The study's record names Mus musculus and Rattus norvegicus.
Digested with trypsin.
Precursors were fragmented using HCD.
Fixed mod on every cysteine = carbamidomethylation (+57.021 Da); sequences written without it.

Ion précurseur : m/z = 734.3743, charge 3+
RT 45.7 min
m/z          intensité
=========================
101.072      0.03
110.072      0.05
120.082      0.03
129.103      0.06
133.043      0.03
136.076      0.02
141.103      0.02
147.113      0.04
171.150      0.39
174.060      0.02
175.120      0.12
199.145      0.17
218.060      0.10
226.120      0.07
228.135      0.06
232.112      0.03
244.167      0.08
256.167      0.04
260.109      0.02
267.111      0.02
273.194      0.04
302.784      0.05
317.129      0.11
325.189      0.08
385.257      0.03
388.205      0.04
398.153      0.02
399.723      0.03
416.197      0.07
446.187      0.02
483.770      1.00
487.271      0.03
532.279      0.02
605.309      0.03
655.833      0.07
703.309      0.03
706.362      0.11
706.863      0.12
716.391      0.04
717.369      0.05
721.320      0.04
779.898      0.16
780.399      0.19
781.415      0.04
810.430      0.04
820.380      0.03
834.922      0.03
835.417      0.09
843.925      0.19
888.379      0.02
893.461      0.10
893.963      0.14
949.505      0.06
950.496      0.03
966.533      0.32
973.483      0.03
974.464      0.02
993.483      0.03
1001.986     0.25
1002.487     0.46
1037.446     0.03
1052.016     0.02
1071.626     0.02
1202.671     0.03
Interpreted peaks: 175.120: y1+, 385.257: y3+, 399.723: y6++, 966.533: y8+, 483.770: y8++, 605.309: y11++, 655.833: y12++, 706.362: y13++, 779.898: y14++, 843.925: y15++, 893.461: y16++, 973.483: y17++, 1001.986: y18++, 199.145: b2+, 256.167: b3+, 416.197: b4+, 781.415: y6-NH3+, 949.505: y8-NH3+, 532.279: y9-H2O++, 834.922: y15-H2O++, 835.417: y15-NH3++, 171.150: a2+, 388.205: a4+, 218.060: GC internal, 228.135: VQ internal, 232.112: CV-CO internal, 260.109: CV internal, 317.129: VGC internal, 101.072: imm Q, 120.082: imm F, 133.043: imm C(cam), 706.863: y13++ isotope, 780.399: y14++ isotope, 893.963: y16++ isotope, 1002.487: y18++ isotope
Sequence: VVGCVQFTTAGDPAPCRPLR [0.99]
Calculated mass: 2200.0881 Da; Error: +5.9 ppm; Explained intensity: 82%; Backbone bonds with an ion: 12 of 19; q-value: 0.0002; Measured neutral mass: 2200.101 Da; Order not shown by the fragments: A10-D12, P13-A14, P15-R17, P18-L19